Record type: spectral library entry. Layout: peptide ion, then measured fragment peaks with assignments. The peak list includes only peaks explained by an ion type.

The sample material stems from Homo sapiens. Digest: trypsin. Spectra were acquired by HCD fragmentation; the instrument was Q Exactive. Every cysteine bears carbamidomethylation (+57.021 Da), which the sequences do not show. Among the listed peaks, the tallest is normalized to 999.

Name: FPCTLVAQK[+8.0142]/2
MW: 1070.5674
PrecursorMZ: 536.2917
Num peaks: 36
101.072 143 imm. Q
120.081 713 imm. F
133.044 120 imm. C(cam)
137.117 270 y1-H2O+
155.127 335 y1+
187.144 93 internal TL-CO
200.103 79 internal AQ
215.139 74 internal TL
217.134 226 a2+
230.096 123 internal PC-CO
245.129 134 b2+
258.092 263 internal PC
262.086 58 internal CT
265.177 90 y2-H2O+
266.160 142 y2-NH3+
283.187 82 y2+
341.129 63 internal PCT-H2O
354.223 285 y3+
357.160 48 internal CTL-H2O
359.139 124 internal PCT
375.172 86 internal CTL
405.159 69 b3+
453.294 128 y4+
453.753 68 y8-H2O++
454.254 78 y8-H2O++ isotope
462.758 999 y8++
472.225 132 internal PCTL
474.239 61 internal CTLV
527.286 64 precursor-H2O++
566.377 150 y5+
571.292 133 internal PCTLV
642.327 79 internal PCTLVA
667.425 323 y6+
810.432 59 y7-NH3+
827.457 494 y7+
924.510 138 y8+
Probability: 99%

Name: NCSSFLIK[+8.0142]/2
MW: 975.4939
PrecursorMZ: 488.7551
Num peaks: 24
120.081 320 imm. F
133.044 148 imm. C(cam)
137.117 298 y1-H2O+
155.127 999 y1+
235.109 59 internal SF
247.087 139 a2+
250.200 47 y2-H2O+
258.055 118 b2-NH3+
261.160 64 internal FL
268.212 749 y2+
275.082 319 b2+
304.128 183 internal SSF-H2O
322.141 331 internal SSF
348.195 135 internal SFL
381.296 271 y3+
422.729 42 y7-H2O++
431.133 43 b4-H2O+
431.735 50 y7++
435.226 278 internal SSFL
482.169 48 internal CSSF
528.365 167 y4+
615.396 401 y5+
702.430 781 y6+
862.463 183 y7+
Probability: 99%

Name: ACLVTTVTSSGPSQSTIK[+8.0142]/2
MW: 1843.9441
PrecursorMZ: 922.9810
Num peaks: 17
155.128 135 y1+
232.076 779 b2+
285.121 156 internal SQS-H2O
303.130 222 internal SQS
345.160 873 b3+
444.229 307 b4+
456.295 295 y4+
628.316 159 b6-H2O+
642.327 185 y13-NH3++
727.384 132 b7-H2O+
825.458 337 y8+
912.491 346 y9+
999.516 380 y10+
1100.570 999 y11+
1199.643 510 y12+
1300.698 357 y13+
1401.735 649 y14+
Probability: 99%